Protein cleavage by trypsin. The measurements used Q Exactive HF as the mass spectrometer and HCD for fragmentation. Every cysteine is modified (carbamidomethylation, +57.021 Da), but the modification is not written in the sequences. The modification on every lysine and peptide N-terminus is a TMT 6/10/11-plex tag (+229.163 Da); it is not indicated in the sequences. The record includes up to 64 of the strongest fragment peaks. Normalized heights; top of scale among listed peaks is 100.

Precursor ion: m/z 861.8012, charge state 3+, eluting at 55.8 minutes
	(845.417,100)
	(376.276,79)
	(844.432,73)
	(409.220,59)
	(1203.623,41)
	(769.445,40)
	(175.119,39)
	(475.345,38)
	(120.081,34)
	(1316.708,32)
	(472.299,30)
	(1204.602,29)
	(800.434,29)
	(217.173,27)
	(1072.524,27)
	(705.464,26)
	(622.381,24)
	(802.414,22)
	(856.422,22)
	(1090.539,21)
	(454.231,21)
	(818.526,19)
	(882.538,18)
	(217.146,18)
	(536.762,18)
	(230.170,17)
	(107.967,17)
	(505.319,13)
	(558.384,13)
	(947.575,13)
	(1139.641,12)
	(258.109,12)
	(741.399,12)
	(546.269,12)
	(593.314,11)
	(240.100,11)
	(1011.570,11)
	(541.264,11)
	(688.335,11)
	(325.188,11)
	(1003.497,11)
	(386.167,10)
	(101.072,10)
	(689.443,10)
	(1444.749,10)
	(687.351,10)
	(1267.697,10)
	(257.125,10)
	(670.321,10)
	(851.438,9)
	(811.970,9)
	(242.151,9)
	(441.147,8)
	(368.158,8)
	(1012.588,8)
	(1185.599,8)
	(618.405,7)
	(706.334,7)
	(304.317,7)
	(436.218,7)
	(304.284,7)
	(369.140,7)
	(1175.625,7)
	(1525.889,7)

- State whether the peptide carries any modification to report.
  Yes. Modification list: oxidation on M16.

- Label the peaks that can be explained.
  376.276 → y(1)
475.345 → y(2)
622.381 → y(3)
769.445 → y(4)
882.538 → y(5)
1011.570 → y(6)
1139.641 → y(7)
1267.697 → y(8)
472.299 → b(2)
741.399 → b(5)
856.422 → b(6)
1003.497 → b(7)
1090.539 → b(8)
1203.623 → b(9)
1316.708 → b(10)
1444.749 → b(11)
558.384 → y(3)-CH4SO
947.575 → y(6)-CH4SO
1072.524 → b(8)-H2O
1185.599 → b(9)-H2O
1175.625 → a(9)
368.158 → internal QQE-H2O
386.167 → internal QQE
101.072 → immonium Q
120.081 → immonium F
230.170 → intact tag

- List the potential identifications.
  LEPGDDFSLIQQEIFM[Oxidation]VK, 99%

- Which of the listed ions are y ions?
  y1, y2, y3, y4, y5, y6, y7 and y8.